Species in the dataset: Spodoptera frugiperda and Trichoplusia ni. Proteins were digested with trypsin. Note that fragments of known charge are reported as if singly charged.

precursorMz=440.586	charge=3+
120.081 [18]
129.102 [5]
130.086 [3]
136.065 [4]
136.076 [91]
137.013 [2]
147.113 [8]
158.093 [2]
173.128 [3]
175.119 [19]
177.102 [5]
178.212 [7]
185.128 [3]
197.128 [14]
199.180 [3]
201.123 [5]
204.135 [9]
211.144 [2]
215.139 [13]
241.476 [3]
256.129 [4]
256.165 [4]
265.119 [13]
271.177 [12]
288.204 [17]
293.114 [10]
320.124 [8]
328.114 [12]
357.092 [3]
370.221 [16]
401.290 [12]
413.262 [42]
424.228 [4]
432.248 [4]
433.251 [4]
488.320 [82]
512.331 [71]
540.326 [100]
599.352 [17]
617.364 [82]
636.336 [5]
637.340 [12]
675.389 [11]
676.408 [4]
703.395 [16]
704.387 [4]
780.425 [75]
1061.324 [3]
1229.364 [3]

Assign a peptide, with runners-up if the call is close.
RAAAAVYESLLR
Chance of being right: 0.99
Other contenders: none in contention

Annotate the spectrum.
136.076 imm. Y | 158.093 y1-NH3 | 173.128 int. SL-CO | 175.119 y1 | 177.102 b4-NH3^2 | 201.123 int. SL | 265.119 int. YE-CO | 271.177 y2-NH3 | 288.204 y2 | 293.114 int. YE | 370.221 b4 | 401.290 y3 | 424.228 b5-NH3 | 488.320 y4 | 512.331 a6 | 540.326 b6 | 599.352 y5-H2O | 617.364 y5 | 703.395 b7 | 780.425 y6

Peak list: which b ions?
b4, b6 and b7.

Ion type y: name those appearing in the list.
y1, y2, y3, y4, y5 and y6.

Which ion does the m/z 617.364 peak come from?
m/z 617.364 is due to y5, that is, the last 5 residues (ESLLR), charge 1+.